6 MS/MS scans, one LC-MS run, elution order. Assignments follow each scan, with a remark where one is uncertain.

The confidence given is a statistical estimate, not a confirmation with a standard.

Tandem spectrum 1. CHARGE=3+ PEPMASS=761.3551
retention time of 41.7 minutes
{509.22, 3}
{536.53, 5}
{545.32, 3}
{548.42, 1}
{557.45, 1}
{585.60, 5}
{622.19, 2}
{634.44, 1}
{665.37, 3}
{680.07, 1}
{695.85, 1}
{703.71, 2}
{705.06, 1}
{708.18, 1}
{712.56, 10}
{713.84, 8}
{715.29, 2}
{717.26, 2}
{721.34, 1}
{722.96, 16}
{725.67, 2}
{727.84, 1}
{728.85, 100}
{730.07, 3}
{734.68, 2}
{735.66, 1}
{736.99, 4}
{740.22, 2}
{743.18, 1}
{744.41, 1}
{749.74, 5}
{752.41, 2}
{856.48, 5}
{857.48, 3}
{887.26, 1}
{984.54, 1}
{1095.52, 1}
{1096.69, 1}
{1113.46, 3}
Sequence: [+229.1629]-GRNSATS[+79.9663]ADEQPHIGNYR
How sure: 40%
Lower-ranked matches: [+229.1629]-GRNS[+79.9663]ATSADEQPHIGNYR [25%]; [+229.1629]-GRNSAT[+79.9663]SADEQPHIGNYR [20%]
Protein's organism: Mus musculus
Explained peaks for the first candidate: 728.85 -> precursor-H3PO4 3+ | 713.84 -> b11 2+ | 856.48 -> y7 | 536.53 -> b9-H3PO4 2+ | 509.22 -> y4 | 1113.46 -> y9 | 857.48 -> y7 M+1

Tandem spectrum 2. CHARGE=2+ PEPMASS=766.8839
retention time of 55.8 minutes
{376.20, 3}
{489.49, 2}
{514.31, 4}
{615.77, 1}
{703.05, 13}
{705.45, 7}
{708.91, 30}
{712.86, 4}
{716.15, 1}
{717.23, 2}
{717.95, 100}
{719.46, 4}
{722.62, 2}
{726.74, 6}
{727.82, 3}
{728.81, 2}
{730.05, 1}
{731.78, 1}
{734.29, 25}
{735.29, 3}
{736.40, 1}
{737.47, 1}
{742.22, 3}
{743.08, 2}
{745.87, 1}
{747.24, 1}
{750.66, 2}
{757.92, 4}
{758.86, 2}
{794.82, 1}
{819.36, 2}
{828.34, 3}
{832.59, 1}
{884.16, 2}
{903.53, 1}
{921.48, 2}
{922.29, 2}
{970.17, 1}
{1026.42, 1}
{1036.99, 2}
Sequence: [+229.1629]-QSS[+79.9663]TDSELK[+229.1629]
How sure: 55%
Lower-ranked matches: [+229.1629]-QS[+79.9663]STDSELK[+229.1629] [40%]
Protein's organism: Mus musculus
Explained peaks for the first candidate: 717.95 -> precursor-H3PO4 2+ | 705.45 -> y4 | 757.92 -> precursor-H2O 2+ | 514.31 -> b3-H3PO4 | 828.34 -> b5 | 376.20 -> y1 | 921.48 -> y6

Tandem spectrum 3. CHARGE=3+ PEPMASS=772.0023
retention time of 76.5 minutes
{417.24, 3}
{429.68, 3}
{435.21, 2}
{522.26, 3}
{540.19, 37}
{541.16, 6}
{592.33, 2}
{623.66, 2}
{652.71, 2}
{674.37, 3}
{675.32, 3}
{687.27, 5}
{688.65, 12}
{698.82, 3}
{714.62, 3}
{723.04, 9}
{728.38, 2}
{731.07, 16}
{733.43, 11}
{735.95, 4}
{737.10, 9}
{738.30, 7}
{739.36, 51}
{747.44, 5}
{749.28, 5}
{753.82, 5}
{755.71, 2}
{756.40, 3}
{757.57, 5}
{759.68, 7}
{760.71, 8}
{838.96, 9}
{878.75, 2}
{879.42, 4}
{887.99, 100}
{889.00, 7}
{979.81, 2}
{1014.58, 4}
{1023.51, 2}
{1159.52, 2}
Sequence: [+229.1629]-SMGSQEDDS[+79.9663]GNK[+229.1629]PSSYS
How sure: 75%
Lower-ranked matches: [+229.1629]-SMGS[+79.9663]QEDDSGNK[+229.1629]PSSYS [5%]
Protein's organism: Mus musculus
Explained peaks for the first candidate: 887.99 -> b12 2+ | 739.36 -> precursor-H3PO4 3+ | 540.19 -> y5 | 733.43 -> y11 2+ | 838.96 -> b12-H3PO4 2+ | 541.16 -> y5 M+1 | 522.26 -> y5-H2O | 1023.51 -> b15 2+ | 592.33 -> b4

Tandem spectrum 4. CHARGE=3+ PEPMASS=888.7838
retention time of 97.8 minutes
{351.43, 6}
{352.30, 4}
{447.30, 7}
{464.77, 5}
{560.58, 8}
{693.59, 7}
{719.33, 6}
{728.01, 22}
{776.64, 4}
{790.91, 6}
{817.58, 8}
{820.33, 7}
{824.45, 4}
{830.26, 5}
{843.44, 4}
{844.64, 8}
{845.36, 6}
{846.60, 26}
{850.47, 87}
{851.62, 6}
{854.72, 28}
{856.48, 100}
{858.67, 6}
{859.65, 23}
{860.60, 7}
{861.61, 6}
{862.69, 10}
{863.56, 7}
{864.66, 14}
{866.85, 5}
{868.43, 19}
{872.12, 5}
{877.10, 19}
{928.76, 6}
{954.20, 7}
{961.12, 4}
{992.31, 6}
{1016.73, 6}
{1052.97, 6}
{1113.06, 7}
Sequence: [+229.1629]-K[+229.1629]DSFSQESSPSS[+79.9663]PSDLAK[+229.1629]
How sure: 80%
Explained peaks: 856.48 -> precursor-H3PO4 3+ | 854.72 -> b12-H3PO4 2+ | 859.65 -> y6 | 728.01 -> b9 2+ | 864.66 -> y14 2+ | 560.58 -> y3 | 447.30 -> y2 | 860.60 -> y6 M+1 | 928.76 -> y7-H3PO4 | 1052.97 -> b15 2+ | 464.77 -> y7-H3PO4 2+ | 776.64 -> b10 2+

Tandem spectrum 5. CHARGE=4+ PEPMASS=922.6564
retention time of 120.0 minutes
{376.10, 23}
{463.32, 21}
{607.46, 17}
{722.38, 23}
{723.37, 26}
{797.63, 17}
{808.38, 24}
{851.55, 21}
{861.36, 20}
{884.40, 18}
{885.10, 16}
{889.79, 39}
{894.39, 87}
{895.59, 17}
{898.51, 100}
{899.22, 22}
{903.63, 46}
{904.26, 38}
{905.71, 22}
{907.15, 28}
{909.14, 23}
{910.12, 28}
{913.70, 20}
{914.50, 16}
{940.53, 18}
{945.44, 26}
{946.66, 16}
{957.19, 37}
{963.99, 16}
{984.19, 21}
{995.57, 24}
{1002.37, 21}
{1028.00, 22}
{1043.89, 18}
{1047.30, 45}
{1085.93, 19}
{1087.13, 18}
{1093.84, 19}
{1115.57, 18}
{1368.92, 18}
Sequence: [+229.1629]-STGVSFWTQDSDENEQERQS[+79.9663]DTEDGSSK[+229.1629]
How sure: 35%
Lower-ranked matches: [+229.1629]-STGVSFWTQDSDENEQERQSDT[+79.9663]EDGSSK[+229.1629] [20%]; [+229.1629]-STGVSFWTQDS[+79.9663]DENEQERQSDTEDGSSK[+229.1629] [15%]; [+229.1629]-STGVSFWT[+79.9663]QDSDENEQERQSDTEDGSSK[+229.1629] [10%]
Explained peaks for the first candidate: 898.51 -> precursor-H3PO4 4+ | 904.26 -> y14-H3PO4 2+ | 957.19 -> b15 2+ | 808.38 -> b6 | 722.38 -> y5 | 376.10 -> y1 | 463.32 -> y2 | 851.55 -> y6 | 1085.93 -> b17 2+ | 1368.92 -> b21 2+ | 607.46 -> y4

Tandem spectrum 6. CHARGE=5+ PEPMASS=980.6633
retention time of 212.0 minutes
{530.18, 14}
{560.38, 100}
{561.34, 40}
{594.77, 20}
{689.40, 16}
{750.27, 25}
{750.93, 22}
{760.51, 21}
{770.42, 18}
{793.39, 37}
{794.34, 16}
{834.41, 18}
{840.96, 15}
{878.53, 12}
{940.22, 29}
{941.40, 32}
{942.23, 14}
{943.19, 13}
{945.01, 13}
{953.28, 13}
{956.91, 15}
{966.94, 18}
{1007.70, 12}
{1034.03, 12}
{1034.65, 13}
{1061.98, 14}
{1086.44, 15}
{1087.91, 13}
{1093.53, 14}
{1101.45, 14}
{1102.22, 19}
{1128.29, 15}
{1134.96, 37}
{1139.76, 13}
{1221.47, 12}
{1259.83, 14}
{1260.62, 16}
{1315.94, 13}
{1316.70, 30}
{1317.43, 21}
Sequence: [+229.1629]-FAMDVPVSELAETDENSDPQIIS[+79.9663]PYENVPSSSFFSAEPSK[+229.1629]
How sure: 30%
Lower-ranked matches: [+229.1629]-FAMDVPVS[+79.9663]ELAETDENSDPQIISPYENVPSSSFFSAEPSK[+229.1629] [5%]; [+229.1629]-FAMDVPVSELAETDENSDPQIISPYENVPSSSFFS[+79.9663]AEPSK[+229.1629] [5%]
Explained peaks for the first candidate: 560.38 -> y3 | 561.34 -> y3 M+1 | 1134.96 -> y18 2+ | 793.39 -> b5 | 760.51 -> y5 | 794.34 -> b5 M+1 | 689.40 -> y4 | 1259.83 -> b21 2+

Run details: This one is from Mus musculus. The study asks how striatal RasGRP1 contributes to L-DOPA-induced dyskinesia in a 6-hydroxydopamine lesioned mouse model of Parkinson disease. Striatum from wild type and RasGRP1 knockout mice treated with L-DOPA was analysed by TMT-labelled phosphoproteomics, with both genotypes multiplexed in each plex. Sample details: material: striatum; treatment: L-DOPA; extract: phosphopeptide enrichment (Fe-NTA). Digestion of the proteins employed trypsin. Acquired on Orbitrap Fusion with CID. Fragment masses are of low resolution, good to about 0.5 m/z.